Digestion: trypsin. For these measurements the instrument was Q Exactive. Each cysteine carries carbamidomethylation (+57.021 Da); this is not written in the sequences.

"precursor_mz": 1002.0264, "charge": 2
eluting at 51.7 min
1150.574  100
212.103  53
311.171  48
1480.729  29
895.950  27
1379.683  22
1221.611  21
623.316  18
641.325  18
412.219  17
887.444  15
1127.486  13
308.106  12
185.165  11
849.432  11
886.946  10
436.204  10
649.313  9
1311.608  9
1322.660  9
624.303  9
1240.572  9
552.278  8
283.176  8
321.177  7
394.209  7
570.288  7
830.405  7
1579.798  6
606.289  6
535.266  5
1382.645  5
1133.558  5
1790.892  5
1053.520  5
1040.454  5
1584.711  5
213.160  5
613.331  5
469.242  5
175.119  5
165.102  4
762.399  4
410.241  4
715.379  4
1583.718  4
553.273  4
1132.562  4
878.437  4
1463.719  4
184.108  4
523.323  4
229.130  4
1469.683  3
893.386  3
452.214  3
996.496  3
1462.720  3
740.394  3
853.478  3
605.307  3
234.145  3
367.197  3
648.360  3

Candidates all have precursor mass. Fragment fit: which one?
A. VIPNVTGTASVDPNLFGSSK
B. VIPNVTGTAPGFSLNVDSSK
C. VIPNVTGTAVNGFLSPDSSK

B
Compare the matched b and y ions: 14 for A, 19 for B and 14 for C.

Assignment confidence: 0.99
Labelled peaks:
  184.108 PN-CO internal
  185.165 a2
  212.103 PN internal
  213.160 b2
  234.145 y2
  311.171 PNV internal
  321.177 y3
  412.219 PNVT internal
  436.204 y4
  469.242 PNVTG internal
  523.323 b5
  570.288 PNVTGT internal
  649.313 y6
  762.399 y7
  849.432 y8
  853.478 b9
  886.946 y18-H2O^2+
  887.444 y18-NH3^2+
  895.950 y18^2+
  996.496 y9
  1053.520 y10
  1132.562 y11-H2O
  1133.558 y11-NH3
  1150.574 y11
  1221.611 y12
  1322.660 y13
  1379.683 y14
  1462.720 y15-H2O
  1463.719 y15-H2O iso1
  1480.729 y15
  1579.798 y16
  1790.892 y18
Likely also present: FCINSAALSFTDENTGEK (2+, m/z 1002.45): b2 308.106, y8 893.386, y9 1040.454, y10 1127.486, y11 1240.572, y12 1311.608, y13 1382.645, y14 1469.683, y15 1583.718